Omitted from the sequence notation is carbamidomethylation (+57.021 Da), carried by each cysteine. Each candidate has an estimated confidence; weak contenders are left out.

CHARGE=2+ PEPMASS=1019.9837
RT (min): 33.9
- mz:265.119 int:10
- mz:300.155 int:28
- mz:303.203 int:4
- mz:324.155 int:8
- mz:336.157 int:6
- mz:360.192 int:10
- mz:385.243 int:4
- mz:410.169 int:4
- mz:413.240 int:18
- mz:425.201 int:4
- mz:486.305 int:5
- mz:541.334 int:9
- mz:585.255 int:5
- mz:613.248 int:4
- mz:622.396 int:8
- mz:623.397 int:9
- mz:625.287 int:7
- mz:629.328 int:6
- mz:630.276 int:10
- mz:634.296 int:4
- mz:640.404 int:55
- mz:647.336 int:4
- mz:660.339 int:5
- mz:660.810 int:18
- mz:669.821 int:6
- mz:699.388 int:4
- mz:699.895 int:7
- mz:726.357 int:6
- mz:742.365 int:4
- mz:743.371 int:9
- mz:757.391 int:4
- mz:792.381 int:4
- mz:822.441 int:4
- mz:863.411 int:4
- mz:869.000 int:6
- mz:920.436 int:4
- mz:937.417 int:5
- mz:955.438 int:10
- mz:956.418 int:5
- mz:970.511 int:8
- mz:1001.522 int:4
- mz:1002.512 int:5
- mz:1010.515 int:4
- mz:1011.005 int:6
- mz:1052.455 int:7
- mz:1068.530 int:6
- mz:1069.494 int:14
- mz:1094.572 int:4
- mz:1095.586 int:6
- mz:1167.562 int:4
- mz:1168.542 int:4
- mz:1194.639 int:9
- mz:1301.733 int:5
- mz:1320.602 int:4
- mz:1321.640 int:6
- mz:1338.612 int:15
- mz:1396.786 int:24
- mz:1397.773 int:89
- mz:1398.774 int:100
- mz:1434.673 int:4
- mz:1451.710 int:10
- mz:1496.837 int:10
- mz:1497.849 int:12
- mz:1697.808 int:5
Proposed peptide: ALDENSPDINPTALYTYAA [strong, 90%]
Modifications: none
Formula: C90H135N21O33
Theoretical neutral mass: 2037.9531 Da
Mass error: -0.1 ppm
Matched intensity: 19%
Cleavages seen: 8 of 18
Neutral mass: 2037.953 Da
Order taken from the database: A1-D3, E4-S6, P7-I9, P11-A13, Y17-A19
Peaks accounted for:
- mz:265.119 int:10 = none
- mz:300.155 int:28 = b3
- mz:303.203 int:4 = none
- mz:324.155 int:8 = y3
- mz:336.157 int:6 = none
- mz:360.192 int:10 = none
- mz:385.243 int:4 = none
- mz:410.169 int:4 = none
- mz:413.240 int:18 = none
- mz:425.201 int:4 = y4
- mz:486.305 int:5 = none
- mz:541.334 int:9 = none
- mz:585.255 int:5 = none
- mz:613.248 int:4 = b6-NH3
- mz:622.396 int:8 = none
- mz:623.397 int:9 = none
- mz:625.287 int:7 = none
- mz:629.328 int:6 = none
- mz:630.276 int:10 = b6
- mz:634.296 int:4 = none
- mz:640.404 int:55 = none
- mz:647.336 int:4 = none
- mz:660.339 int:5 = none
- mz:660.810 int:18 = none
- mz:669.821 int:6 = none
- mz:699.388 int:4 = none
- mz:699.895 int:7 = none
- mz:726.357 int:6 = none
- mz:742.365 int:4 = none
- mz:743.371 int:9 = none
- mz:757.391 int:4 = none
- mz:792.381 int:4 = none
- mz:822.441 int:4 = none
- mz:863.411 int:4 = none
- mz:869.000 int:6 = none
- mz:920.436 int:4 = none
- mz:937.417 int:5 = b9-H2O
- mz:955.438 int:10 = b9
- mz:956.418 int:5 = none
- mz:970.511 int:8 = none
- mz:1001.522 int:4 = none
- mz:1002.512 int:5 = none
- mz:1010.515 int:4 = none
- mz:1011.005 int:6 = none
- mz:1052.455 int:7 = b10-NH3
- mz:1068.530 int:6 = none
- mz:1069.494 int:14 = b10
- mz:1094.572 int:4 = none
- mz:1095.586 int:6 = none
- mz:1167.562 int:4 = none
- mz:1168.542 int:4 = none
- mz:1194.639 int:9 = none
- mz:1301.733 int:5 = none
- mz:1320.602 int:4 = b13-H2O
- mz:1321.640 int:6 = none
- mz:1338.612 int:15 = b13
- mz:1396.786 int:24 = none
- mz:1397.773 int:89 = none
- mz:1398.774 int:100 = none
- mz:1434.673 int:4 = b14-NH3
- mz:1451.710 int:10 = b14
- mz:1496.837 int:10 = none
- mz:1497.849 int:12 = none
- mz:1697.808 int:5 = b16-H2O

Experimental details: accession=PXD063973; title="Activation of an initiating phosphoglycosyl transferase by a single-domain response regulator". Sample origin: Myxococcus xanthus DK 1622. Conditions of this sample: strain: DK1622 background; material: cells. Cleaved with trypsin. Measured on Orbitrap Exploris 480 (HCD).